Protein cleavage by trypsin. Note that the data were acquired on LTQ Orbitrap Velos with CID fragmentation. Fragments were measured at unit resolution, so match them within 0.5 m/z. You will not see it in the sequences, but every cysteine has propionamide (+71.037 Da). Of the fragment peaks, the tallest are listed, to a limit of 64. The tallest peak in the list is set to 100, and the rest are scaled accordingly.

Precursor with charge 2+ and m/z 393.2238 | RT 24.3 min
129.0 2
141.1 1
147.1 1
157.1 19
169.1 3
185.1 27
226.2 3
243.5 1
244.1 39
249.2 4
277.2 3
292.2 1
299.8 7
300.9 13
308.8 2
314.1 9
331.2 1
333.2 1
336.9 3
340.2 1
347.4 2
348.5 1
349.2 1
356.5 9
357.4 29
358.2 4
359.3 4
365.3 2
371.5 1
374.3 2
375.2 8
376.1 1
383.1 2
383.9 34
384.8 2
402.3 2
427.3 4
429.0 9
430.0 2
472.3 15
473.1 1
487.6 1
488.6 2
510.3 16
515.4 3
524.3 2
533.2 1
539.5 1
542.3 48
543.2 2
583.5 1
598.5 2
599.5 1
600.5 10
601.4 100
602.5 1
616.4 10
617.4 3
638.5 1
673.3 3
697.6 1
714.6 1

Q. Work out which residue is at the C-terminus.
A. K, that is, lysine.

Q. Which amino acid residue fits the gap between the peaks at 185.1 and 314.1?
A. The interval measures 129.0 and matches glutamate (E), residue mass 129.0.

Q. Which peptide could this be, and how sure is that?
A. ALEIDPK [firm, 98%]

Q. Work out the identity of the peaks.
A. 157.1 = a2 | 185.1 = b2 | 226.2 = y2-H2O | 244.1 = y2 | 314.1 = b3 | 359.3 = y3 | 383.9 = prec-H2O++ | 427.3 = b4 | 472.3 = y4 | 524.3 = b5-H2O | 542.3 = b5 | 543.2 = b5 13C | 601.4 = y5 | 602.5 = y5 13C

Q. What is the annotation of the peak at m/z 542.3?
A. m/z 542.3 = b5; the first 5 residues (ALEID), charge 1+.